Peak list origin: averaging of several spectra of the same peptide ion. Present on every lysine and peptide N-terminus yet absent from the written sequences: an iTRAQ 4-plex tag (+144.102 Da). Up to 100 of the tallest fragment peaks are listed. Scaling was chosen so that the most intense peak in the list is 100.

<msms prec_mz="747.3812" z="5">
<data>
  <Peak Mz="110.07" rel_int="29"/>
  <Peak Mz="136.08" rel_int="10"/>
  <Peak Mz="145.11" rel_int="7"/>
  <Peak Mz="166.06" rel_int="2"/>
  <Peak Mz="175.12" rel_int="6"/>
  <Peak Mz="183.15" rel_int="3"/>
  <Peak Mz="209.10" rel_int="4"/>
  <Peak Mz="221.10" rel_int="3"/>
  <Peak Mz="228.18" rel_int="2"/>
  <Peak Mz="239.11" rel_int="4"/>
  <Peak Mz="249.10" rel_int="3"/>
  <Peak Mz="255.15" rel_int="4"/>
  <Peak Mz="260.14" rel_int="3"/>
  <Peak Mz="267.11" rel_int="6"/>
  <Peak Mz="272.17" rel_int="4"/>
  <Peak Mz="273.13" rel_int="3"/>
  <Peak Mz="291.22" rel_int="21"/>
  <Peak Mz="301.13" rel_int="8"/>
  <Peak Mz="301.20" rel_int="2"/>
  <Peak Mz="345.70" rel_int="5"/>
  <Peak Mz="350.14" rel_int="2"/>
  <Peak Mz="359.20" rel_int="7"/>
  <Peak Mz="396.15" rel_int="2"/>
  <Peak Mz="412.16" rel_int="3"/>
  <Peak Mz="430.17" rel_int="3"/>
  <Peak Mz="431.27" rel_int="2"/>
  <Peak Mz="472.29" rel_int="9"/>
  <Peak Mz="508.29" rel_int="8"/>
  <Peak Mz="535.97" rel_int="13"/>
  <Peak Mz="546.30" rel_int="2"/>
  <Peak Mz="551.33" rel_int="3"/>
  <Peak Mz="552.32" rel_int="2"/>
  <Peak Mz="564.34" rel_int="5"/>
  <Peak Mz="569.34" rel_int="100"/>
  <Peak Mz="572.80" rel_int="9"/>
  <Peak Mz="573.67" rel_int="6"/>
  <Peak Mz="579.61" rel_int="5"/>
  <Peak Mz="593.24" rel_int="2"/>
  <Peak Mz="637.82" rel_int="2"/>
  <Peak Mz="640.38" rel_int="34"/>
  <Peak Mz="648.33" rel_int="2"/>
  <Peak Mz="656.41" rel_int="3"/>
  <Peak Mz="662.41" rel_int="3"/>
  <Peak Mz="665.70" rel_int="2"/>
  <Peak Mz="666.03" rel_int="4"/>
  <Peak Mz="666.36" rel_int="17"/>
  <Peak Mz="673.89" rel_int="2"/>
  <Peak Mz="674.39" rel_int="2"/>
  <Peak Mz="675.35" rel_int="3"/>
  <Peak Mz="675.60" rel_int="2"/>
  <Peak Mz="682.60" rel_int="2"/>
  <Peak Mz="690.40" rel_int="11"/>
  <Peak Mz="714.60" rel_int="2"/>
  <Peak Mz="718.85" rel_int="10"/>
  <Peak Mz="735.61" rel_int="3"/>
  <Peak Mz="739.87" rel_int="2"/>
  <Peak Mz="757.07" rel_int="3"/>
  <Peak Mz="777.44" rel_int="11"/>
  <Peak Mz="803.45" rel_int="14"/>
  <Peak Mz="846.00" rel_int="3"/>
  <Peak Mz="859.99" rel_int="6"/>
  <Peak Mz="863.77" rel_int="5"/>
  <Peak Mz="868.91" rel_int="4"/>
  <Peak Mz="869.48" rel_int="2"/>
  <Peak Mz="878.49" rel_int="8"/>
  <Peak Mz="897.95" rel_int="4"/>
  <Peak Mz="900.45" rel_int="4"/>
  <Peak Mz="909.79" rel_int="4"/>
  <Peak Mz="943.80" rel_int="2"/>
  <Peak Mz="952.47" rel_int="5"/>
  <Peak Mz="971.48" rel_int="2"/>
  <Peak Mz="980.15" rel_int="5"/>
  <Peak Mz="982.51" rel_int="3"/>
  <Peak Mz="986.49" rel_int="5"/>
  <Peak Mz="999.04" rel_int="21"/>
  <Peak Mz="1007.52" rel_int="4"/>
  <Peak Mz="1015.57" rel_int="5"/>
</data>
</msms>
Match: DSAKPLDKFGNIYDYHYEHETHAPLSPR
Estimated confidence: 99%
Close rivals: none found
Modifications: only the fixed ones
Chemical formula: C161[13C]9H250N43[15N]3O49
Calculated mass: 3731.8698 Da
Explained intensity: 80%
Bond coverage: 17 of 27
Residues the ladder does not order: S2-K4, P5-D7, K8-N11, Y13-D14, Y15-H16, Y17-E18
Fragment annotation: y1 = 175.12, y2 = 272.17, y3 = 359.20, y4 = 472.29, y5 = 569.34, y6 = 640.38, y7 = 777.44, y8 = 878.49, y9 = 1007.52, y10^2+ = 572.80, y12^2+ = 718.85, y14^2+ = 868.91, y14^3+ = 579.61, b1 = 260.14, b4 = 690.40, b4^2+ = 345.70, b7 = 1015.57, b7^2+ = 508.29, b11^2+ = 803.45, b11^3+ = 535.97, b12^2+ = 859.99, b12^3+ = 573.67, b14^2+ = 999.04, b14^3+ = 666.36, b18^3+ = 863.77, b20^3+ = 952.47, y2-17 = 255.15, y5-18 = 551.33, y5-17 = 552.32, a4 = 662.41, HA internal = 209.10, TH-18 internal = 221.10, TH internal = 239.11, EH-18 internal = 249.10, EH internal = 267.11, YH-28 internal = 273.13, YH internal = 301.13, EHE internal = 396.15, HYE-18 internal = 412.16, HYE internal = 430.17, SAK internal = 431.27, YHYE internal = 593.24, H immonium = 110.07, Y immonium = 136.08, whole tag = 145.11

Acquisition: The sample was taken from Plasmodium falciparum. The spectra were recorded with HCD fragmentation.